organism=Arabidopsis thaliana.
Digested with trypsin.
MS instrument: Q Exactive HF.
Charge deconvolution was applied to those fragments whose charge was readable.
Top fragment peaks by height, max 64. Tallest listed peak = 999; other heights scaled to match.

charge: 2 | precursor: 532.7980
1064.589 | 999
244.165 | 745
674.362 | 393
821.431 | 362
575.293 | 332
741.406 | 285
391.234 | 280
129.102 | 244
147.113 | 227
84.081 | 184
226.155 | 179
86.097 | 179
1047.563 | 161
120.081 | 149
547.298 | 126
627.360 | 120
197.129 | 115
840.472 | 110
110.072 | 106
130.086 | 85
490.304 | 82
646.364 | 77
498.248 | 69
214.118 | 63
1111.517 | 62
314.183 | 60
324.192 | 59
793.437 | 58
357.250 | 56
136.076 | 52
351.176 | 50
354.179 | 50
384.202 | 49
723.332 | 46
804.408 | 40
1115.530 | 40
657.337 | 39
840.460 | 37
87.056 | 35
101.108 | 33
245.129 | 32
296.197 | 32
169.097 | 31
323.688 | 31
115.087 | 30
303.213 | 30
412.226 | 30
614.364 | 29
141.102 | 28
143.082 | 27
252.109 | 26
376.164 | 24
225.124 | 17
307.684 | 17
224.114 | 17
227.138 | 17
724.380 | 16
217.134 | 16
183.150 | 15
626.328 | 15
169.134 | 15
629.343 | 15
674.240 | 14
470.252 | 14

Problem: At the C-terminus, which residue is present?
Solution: That is lysine (K).

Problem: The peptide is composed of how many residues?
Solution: 9 residues.

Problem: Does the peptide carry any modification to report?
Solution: Yes (cyclisation to pyroglutamate on the N-terminus).

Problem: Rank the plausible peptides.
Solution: (pyro)-QLVNHVFPK
Chance of being right: 0.99

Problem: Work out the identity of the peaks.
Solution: 84.081 is K-NH3 immonium | 86.097 is L/I immonium | 87.056 is N immonium | 101.108 is K immonium | 110.072 is H immonium | 120.081 is F immonium | 129.102 is y(1)-H2O+ | 130.086 is y(1)-NH3+ | 147.113 is y(1)+ | 197.129 is a(2)+ | 214.118 is int(VN) | 217.134 is int(FP-CO) | 224.114 is int(NH-CO) | 225.124 is b(2)+ | 226.155 is y(2)-H2O+ | 227.138 is y(2)-NH3+ | 244.165 is y(2)+ | 245.129 is int(FP) | 252.109 is int(NH) | 296.197 is a(3)+ | 314.183 is y(5)++ | 324.192 is b(3)+ | 351.176 is int(VNH) | 384.202 is int(HVF) | 391.234 is y(3)+ | 412.226 is y(7)-NH3++ | 490.304 is y(4)+ | 498.248 is int(NHVF) | 547.298 is a(5)+ | 575.293 is b(5)+ | 627.360 is y(5)+ | 646.364 is a(6)+ | 657.337 is b(6)-NH3+ | 674.362 is b(6)+ | 724.380 is y(6)-NH3+ | 741.406 is y(6)+ | 793.437 is a(7)+ | 804.408 is b(7)-NH3+ | 821.431 is b(7)+ | 840.472 is y(7)+ | 1064.589 is parent+

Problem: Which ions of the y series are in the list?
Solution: y1, y2, y3, y4, y5, y6 and y7.

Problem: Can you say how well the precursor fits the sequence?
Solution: Theoretical m/z = 532.7980, thus error = 0.0 ppm.